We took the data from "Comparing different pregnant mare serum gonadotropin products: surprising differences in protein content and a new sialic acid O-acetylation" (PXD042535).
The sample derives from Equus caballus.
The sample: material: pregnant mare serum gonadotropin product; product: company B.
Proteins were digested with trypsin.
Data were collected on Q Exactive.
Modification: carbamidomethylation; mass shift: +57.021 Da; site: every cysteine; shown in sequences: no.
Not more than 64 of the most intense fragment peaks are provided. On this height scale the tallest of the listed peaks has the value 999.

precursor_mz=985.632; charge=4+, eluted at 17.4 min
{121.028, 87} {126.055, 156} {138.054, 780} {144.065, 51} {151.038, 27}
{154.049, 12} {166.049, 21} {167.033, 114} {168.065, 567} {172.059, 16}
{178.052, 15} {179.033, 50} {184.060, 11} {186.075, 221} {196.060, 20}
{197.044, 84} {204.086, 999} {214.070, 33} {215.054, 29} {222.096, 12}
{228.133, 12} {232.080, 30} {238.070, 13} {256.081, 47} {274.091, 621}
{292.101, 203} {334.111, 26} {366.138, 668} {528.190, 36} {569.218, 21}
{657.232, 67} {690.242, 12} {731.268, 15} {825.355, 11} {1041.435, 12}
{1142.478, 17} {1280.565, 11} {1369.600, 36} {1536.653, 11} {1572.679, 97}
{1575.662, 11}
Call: N[Glycan:HexNAc5Hex6NeuAc2]ITSESTCCVAK
Reliability: very likely, 90%
Matched intensity: 83%
Protein: Glycoprotein hormones alpha chain (CGA, P01220)
Position in protein: 80-91
Species: Equus caballus
Fragment ions:
HexNAc fragment oxonium 138.054
HexNAc fragment oxonium 144.065
HexNAc-2H2O oxonium 168.065
HexNAc-H2O oxonium 186.075
HexNAc oxonium 204.086
b2 228.133
NeuAc-H2O oxonium 274.091
NeuAc oxonium 292.101
HexHexNAc oxonium 366.138
Hex2HexNAc oxonium 528.190
HexHexNAcNeuAc oxonium 657.232
y7 825.355
y9 1041.435
y10 1142.478
Y0 1369.600
Y1 1572.679